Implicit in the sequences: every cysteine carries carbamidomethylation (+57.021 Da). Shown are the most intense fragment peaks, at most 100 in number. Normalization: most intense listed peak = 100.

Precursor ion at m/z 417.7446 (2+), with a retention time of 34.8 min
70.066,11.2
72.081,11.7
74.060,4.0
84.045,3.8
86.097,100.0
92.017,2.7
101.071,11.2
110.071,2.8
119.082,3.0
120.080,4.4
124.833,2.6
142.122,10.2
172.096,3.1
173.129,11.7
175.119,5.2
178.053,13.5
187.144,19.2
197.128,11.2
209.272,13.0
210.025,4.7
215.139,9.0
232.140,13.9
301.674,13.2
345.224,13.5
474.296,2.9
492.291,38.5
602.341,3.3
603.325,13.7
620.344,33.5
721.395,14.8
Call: LTQFLGR
Match probability: 99%
Could also be: none
Mods: none
Elemental formula: C38H63N11O10
Calculated mass: 833.4759 Da
Precursor mass error: -1.5 ppm
Explained intensity: 73%
Cleavages seen: 6 of 6
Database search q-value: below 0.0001
Source protein: DUF885 domain-containing protein (RAM_15115, A0A9R0NVR3)
Taxon: Amycolatopsis mediterranei
Precursor neutral mass: 833.475 Da
Order not shown by the fragments: none
Peak identities: 74.060 is immonium T | 84.045 is immonium Q-NH3 | 86.097 is immonium L/I | 101.071 is immonium Q | 120.080 is immonium F | 175.119 is y(1) | 187.144 is a(2) | 197.128 is b(2)-H2O | 215.139 is b(2) | 232.140 is y(2) | 345.224 is y(3) | 492.291 is y(4) | 603.325 is y(5)-NH3 | 620.344 is y(5) | 721.395 is y(6)

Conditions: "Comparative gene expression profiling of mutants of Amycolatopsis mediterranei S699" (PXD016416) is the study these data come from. The sample under study is from Amycolatopsis mediterranei S699. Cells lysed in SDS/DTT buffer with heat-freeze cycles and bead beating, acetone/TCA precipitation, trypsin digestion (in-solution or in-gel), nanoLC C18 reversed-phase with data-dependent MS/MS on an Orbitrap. Sample details: material: cells. The protein sample was treated with trypsin for digestion. Acquisition instrument: Q Exactive.